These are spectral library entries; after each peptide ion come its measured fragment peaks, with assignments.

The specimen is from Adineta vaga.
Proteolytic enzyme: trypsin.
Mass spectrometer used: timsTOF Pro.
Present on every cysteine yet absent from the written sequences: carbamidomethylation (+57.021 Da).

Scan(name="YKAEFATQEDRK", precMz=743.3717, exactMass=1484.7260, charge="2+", peaks=[(1194.57, 100, "y10"), (1123.54, 52, "y9"), (1068.49, 11, "b9"), (1066.47, 13), (994.50, 69, "y8"), (866.40, 11), (847.43, 86, "y7"), (811.40, 16, "b7"), (776.39, 72, "y6"), (734.87, 61, "precursor-NH3^2+"), (734.81, 6), (734.37, 59, "precursor-H2O^2+"), (719.33, 12), (710.35, 30, "b6"), (679.32, 36), (675.34, 43, "y5"), (670.32, 16, "b11^2+"), (667.33, 8), (661.84, 71, "y11^2+"), (653.33, 9, "y11-NH3^2+"), (652.83, 9, "y11-H2O^2+"), (648.29, 8), (639.32, 33, "b5"), (611.32, 15, "a5"), (597.79, 50, "y10^2+"), (562.27, 6, "y9^2+"), (547.28, 32, "y4"), (547.25, 7), (504.25, 12), (492.25, 39, "b4"), (476.25, 8, "internal-KAEF"), (418.24, 23, "y3"), (363.20, 36, "b3"), (357.18, 25), (348.16, 12, "internal-AEF"), (345.19, 9, "b3-H2O"), (329.18, 12, "internal-KAE"), (303.21, 23, "y2"), (292.17, 31, "b2"), (247.14, 9)])
Confidence: almost certain

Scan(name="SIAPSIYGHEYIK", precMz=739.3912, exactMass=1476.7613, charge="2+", peaks=[(1277.65, 12, "y11"), (1206.61, 44, "y10"), (1110.55, 4), (1109.56, 21, "y9"), (1061.51, 11), (1060.51, 8), (1023.53, 14), (1022.54, 9, "y8"), (963.46, 4), (947.42, 15), (909.45, 47, "y7"), (909.40, 5), (876.42, 6), (855.40, 5), (784.36, 18), (763.34, 10), (746.38, 54, "y6"), (735.34, 6), (730.38, 5, "precursor-H2O^2+"), (726.36, 6), (689.36, 18, "y5"), (689.33, 5), (683.84, 7), (655.32, 10, "internal-PSIYGH"), (639.33, 37, "y11^2+"), (632.25, 4), (603.81, 100, "y10^2+"), (600.28, 7), (595.31, 4), (594.80, 7, "y10-H2O^2+"), (555.29, 10, "y9^2+"), (552.31, 17, "y4"), (511.77, 5, "y8^2+"), (487.19, 9, "internal-YGHE"), (438.24, 6, "b5-H2O"), (403.19, 5), (358.15, 5), (351.20, 8, "b4-H2O"), (341.23, 5), (272.16, 6, "b3")])
Confidence: almost certain

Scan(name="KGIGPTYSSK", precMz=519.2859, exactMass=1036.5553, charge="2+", peaks=[(935.40, 12), (909.47, 49, "y9"), (892.47, 14), (853.46, 8), (852.44, 53, "y8"), (851.42, 18), (831.34, 9), (821.35, 39), (804.45, 12), (804.42, 19, "b8"), (787.42, 10), (783.39, 23), (769.31, 10), (741.38, 11), (739.36, 100, "y7"), (739.33, 8), (738.34, 25), (718.40, 11), (717.40, 7, "b7"), (700.29, 9), (690.31, 74), (682.34, 51, "y6"), (634.29, 13), (633.29, 10), (585.30, 7, "y5"), (572.30, 10), (554.32, 7, "b6"), (504.61, 11), (504.29, 9), (501.27, 10), (492.20, 8), (484.25, 21, "y4"), (479.23, 7), (476.26, 9), (415.19, 13), (414.72, 9), (384.69, 10), (304.16, 9), (299.21, 10, "b3"), (256.13, 8, "internal-GPT")])
Confidence: almost certain

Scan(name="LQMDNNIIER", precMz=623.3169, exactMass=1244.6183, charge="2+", peaks=[(1116.52, 6), (1004.48, 100, "y8"), (984.48, 6), (920.45, 8), (911.54, 5), (904.52, 5), (875.44, 7), (874.45, 23), (874.40, 11), (873.43, 55, "y7"), (833.47, 5), (807.37, 9), (758.42, 25, "y6"), (736.35, 21), (699.28, 7, "b6-NH3"), (692.34, 8), (644.38, 16, "y5"), (633.34, 4), (626.31, 5), (625.32, 10), (621.32, 56), (614.79, 71, "precursor-NH3^2+"), (614.29, 13), (608.25, 12), (607.27, 9), (606.30, 6), (605.79, 6), (571.22, 5), (569.16, 5), (566.78, 6, "y9^2+"), (557.77, 24, "y9-H2O^2+"), (549.76, 6), (530.33, 11, "y4"), (502.73, 8), (465.23, 7), (437.20, 5), (417.25, 18, "y3"), (357.12, 6), (244.10, 4), (242.15, 5, "b2")])
Confidence: almost certain